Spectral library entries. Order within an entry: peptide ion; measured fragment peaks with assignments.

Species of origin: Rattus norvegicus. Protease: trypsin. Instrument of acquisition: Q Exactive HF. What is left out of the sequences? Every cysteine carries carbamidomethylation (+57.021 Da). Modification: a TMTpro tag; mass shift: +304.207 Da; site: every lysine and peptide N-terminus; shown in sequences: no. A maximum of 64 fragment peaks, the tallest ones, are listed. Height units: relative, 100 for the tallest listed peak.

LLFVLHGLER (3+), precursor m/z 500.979
#1 m/z=611.326 intensity=100 assignment=y(5)
#2 m/z=678.451 intensity=86 assignment=b(3)
#3 m/z=531.383 intensity=66 assignment=b(2)
#4 m/z=474.267 intensity=59 assignment=y(4)
#5 m/z=110.071 intensity=51 assignment=Imm-H
#6 m/z=724.410 intensity=50 assignment=y(6)
#7 m/z=120.081 intensity=46 assignment=Imm-F
#8 m/z=777.520 intensity=41 assignment=b(4)
#9 m/z=418.299 intensity=33 assignment=b(1)
#10 m/z=430.172 intensity=30
#11 m/z=316.129 intensity=26
#12 m/z=175.119 intensity=18 assignment=y(1)
#13 m/z=823.479 intensity=18 assignment=y(7)
#14 m/z=970.547 intensity=17 assignment=y(8)
#15 m/z=1083.632 intensity=13 assignment=y(9)
#16 m/z=650.457 intensity=11 assignment=a(3)
#17 m/z=890.603 intensity=11 assignment=b(5)
#18 m/z=115.087 intensity=9
#19 m/z=594.299 intensity=7 assignment=y(5)-NH3
#20 m/z=390.304 intensity=7 assignment=a(1)
#21 m/z=288.134 intensity=6
#22 m/z=749.525 intensity=6 assignment=a(4)
#23 m/z=195.088 intensity=6 assignment=int HG
#24 m/z=402.177 intensity=6
#25 m/z=251.150 intensity=5 assignment=int LH
#26 m/z=483.199 intensity=5
#27 m/z=308.172 intensity=5 assignment=int LHG
#28 m/z=333.119 intensity=4
#29 m/z=689.372 intensity=4
#30 m/z=404.157 intensity=4
#31 m/z=1500.921 intensity=4 assignment=parent
#32 m/z=417.246 intensity=4 assignment=y(3)
#33 m/z=437.214 intensity=4 assignment=int HGLE
#34 m/z=677.448 intensity=4
#35 m/z=457.241 intensity=4 assignment=y(4)-NH3
#36 m/z=305.215 intensity=4 assignment=whole tag
#37 m/z=530.379 intensity=4
#38 m/z=174.055 intensity=3
#39 m/z=473.214 intensity=3
#40 m/z=287.135 intensity=3 assignment=y(2)-NH3
#41 m/z=125.071 intensity=3
#42 m/z=269.124 intensity=3
#43 m/z=158.092 intensity=3 assignment=y(1)-NH3
#44 m/z=503.388 intensity=3 assignment=a(2)
#45 m/z=551.294 intensity=3
#46 m/z=707.384 intensity=3 assignment=y(6)-NH3
#47 m/z=143.118 intensity=3 assignment=int GL-CO
#48 m/z=171.113 intensity=3 assignment=int GL
#49 m/z=414.141 intensity=2
#50 m/z=290.161 intensity=2
#51 m/z=304.162 intensity=2 assignment=y(2)
#52 m/z=1084.685 intensity=2 assignment=b(7)
#53 m/z=166.061 intensity=2
#54 m/z=776.518 intensity=2
#55 m/z=387.130 intensity=2
#56 m/z=417.296 intensity=2
#57 m/z=223.155 intensity=2 assignment=int LH-CO
#58 m/z=116.071 intensity=2
#59 m/z=369.119 intensity=2
#60 m/z=1196.717 intensity=2
#61 m/z=234.124 intensity=2
#62 m/z=230.172 intensity=2
#63 m/z=136.076 intensity=2
#64 m/z=112.087 intensity=2 assignment=Imm-R-NH3
Match probability: 99%

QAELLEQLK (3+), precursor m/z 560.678
#1 m/z=746.438 intensity=100 assignment=b(4)
#2 m/z=633.354 intensity=95 assignment=b(3)
#3 m/z=451.320 intensity=81 assignment=y(1)
#4 m/z=564.404 intensity=39 assignment=y(2)
#5 m/z=859.522 intensity=24 assignment=b(5)
#6 m/z=504.311 intensity=16 assignment=b(2)
#7 m/z=120.081 intensity=16
#8 m/z=433.273 intensity=14 assignment=b(1)
#9 m/z=692.464 intensity=14 assignment=y(3)
#10 m/z=988.565 intensity=14 assignment=b(6)
#11 m/z=110.071 intensity=13
#12 m/z=548.375 intensity=11
#13 m/z=675.441 intensity=10 assignment=y(3)-NH3
#14 m/z=821.506 intensity=10 assignment=y(4)
#15 m/z=718.443 intensity=9 assignment=a(4)
#16 m/z=305.215 intensity=9 assignment=whole tag
#17 m/z=674.453 intensity=9 assignment=y(3)-H2O
#18 m/z=240.098 intensity=8 assignment=int EQ-H2O
#19 m/z=645.427 intensity=7
#20 m/z=605.359 intensity=7 assignment=a(3)
#21 m/z=230.170 intensity=7
#22 m/z=388.289 intensity=6
#23 m/z=243.134 intensity=6 assignment=int EL
#24 m/z=440.283 intensity=6
#25 m/z=197.129 intensity=6
#26 m/z=533.326 intensity=5
#27 m/z=604.363 intensity=5
#28 m/z=717.447 intensity=5
#29 m/z=538.352 intensity=4
#30 m/z=786.470 intensity=4
#31 m/z=215.066 intensity=4
#32 m/z=803.495 intensity=4 assignment=y(4)-H2O
#33 m/z=258.109 intensity=4 assignment=int EQ
#34 m/z=215.139 intensity=4 assignment=int EL-CO
#35 m/z=632.351 intensity=3
#36 m/z=745.436 intensity=3
#37 m/z=1452.889 intensity=3
#38 m/z=450.318 intensity=3
#39 m/z=159.092 intensity=3
#40 m/z=1056.603 intensity=3
#41 m/z=1116.624 intensity=3 assignment=b(7)
#42 m/z=831.528 intensity=3 assignment=a(5)
#43 m/z=362.135 intensity=3
#44 m/z=201.087 intensity=3 assignment=int AE
#45 m/z=199.181 intensity=2 assignment=int LL-CO
#46 m/z=562.353 intensity=2
#47 m/z=873.536 intensity=2
#48 m/z=785.374 intensity=2
#49 m/z=136.076 intensity=2
#50 m/z=233.180 intensity=2
#51 m/z=175.119 intensity=2
#52 m/z=615.316 intensity=2
#53 m/z=418.299 intensity=2
#54 m/z=200.139 intensity=2
#55 m/z=214.155 intensity=2
#56 m/z=147.077 intensity=2
#57 m/z=761.418 intensity=2
#58 m/z=1303.700 intensity=2
#59 m/z=371.193 intensity=2 assignment=int LEQ
#60 m/z=804.485 intensity=2 assignment=y(4)-NH3
#61 m/z=227.176 intensity=2 assignment=int LL
#62 m/z=323.225 intensity=2
#63 m/z=960.568 intensity=2 assignment=a(6)
#64 m/z=648.335 intensity=2
Match probability: 99%

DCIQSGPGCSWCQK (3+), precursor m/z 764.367
#1 m/z=739.410 intensity=100 assignment=y(3)
#2 m/z=821.415 intensity=82 assignment=b(4)
#3 m/z=451.320 intensity=79 assignment=y(1)
#4 m/z=965.469 intensity=70 assignment=b(6)
#5 m/z=693.357 intensity=66 assignment=b(3)
#6 m/z=580.273 intensity=52 assignment=b(2)
#7 m/z=579.380 intensity=49 assignment=y(2)
#8 m/z=908.448 intensity=45 assignment=b(5)
#9 m/z=925.489 intensity=32 assignment=y(4)
#10 m/z=1012.522 intensity=31 assignment=y(5)
#11 m/z=665.362 intensity=28 assignment=a(3)
#12 m/z=159.092 intensity=27 assignment=Imm-W
#13 m/z=1326.628 intensity=25 assignment=y(8)
#14 m/z=947.459 intensity=25 assignment=b(6)-H2O
#15 m/z=890.436 intensity=22 assignment=b(5)-H2O
#16 m/z=562.352 intensity=20 assignment=y(2)-NH3
#17 m/z=420.242 intensity=18 assignment=b(1)
#18 m/z=1119.545 intensity=16 assignment=b(8)
#19 m/z=1527.864 intensity=15
#20 m/z=172.108 intensity=14
#21 m/z=305.215 intensity=14 assignment=whole tag
#22 m/z=793.420 intensity=13 assignment=a(4)
#23 m/z=948.448 intensity=12 assignment=b(6)-NH3
#24 m/z=388.288 intensity=12
#25 m/z=155.082 intensity=11 assignment=int GP
#26 m/z=230.170 intensity=11
#27 m/z=722.383 intensity=11 assignment=y(3)-NH3
#28 m/z=1101.533 intensity=9 assignment=b(8)-H2O
#29 m/z=315.112 intensity=9 assignment=int PGC
#30 m/z=200.140 intensity=8
#31 m/z=1229.573 intensity=8 assignment=y(7)
#32 m/z=224.103 intensity=8
#33 m/z=1279.574 intensity=8 assignment=b(9)
#34 m/z=1348.594 intensity=7 assignment=b(10)-H2O
#35 m/z=1371.745 intensity=7
#36 m/z=1172.554 intensity=7 assignment=y(6)
#37 m/z=552.279 intensity=7 assignment=a(2)
#38 m/z=880.453 intensity=7 assignment=a(5)
#39 m/z=1383.649 intensity=7 assignment=y(9)
#40 m/z=323.225 intensity=6
#41 m/z=287.118 intensity=6
#42 m/z=1251.581 intensity=6 assignment=a(9)
#43 m/z=212.103 intensity=6 assignment=int GPG
#44 m/z=229.130 intensity=6
#45 m/z=710.384 intensity=5
#46 m/z=1366.604 intensity=5 assignment=b(10)
#47 m/z=602.349 intensity=5
#48 m/z=281.126 intensity=5
#49 m/z=228.134 intensity=5
#50 m/z=489.263 intensity=5
#51 m/z=110.071 intensity=5
#52 m/z=316.162 intensity=5
#53 m/z=311.135 intensity=5
#54 m/z=299.135 intensity=5 assignment=int SGPG
#55 m/z=1062.526 intensity=5 assignment=b(7)
#56 m/z=2134.203 intensity=5
#57 m/z=274.119 intensity=5 assignment=int SW
#58 m/z=561.370 intensity=4 assignment=y(2)-H2O
#59 m/z=246.124 intensity=4 assignment=int SW-CO
#60 m/z=548.375 intensity=4
#61 m/z=233.181 intensity=4
#62 m/z=293.125 intensity=4
#63 m/z=1534.675 intensity=4 assignment=b(11)-H2O
#64 m/z=289.097 intensity=4 assignment=int CQ
Match probability: 99%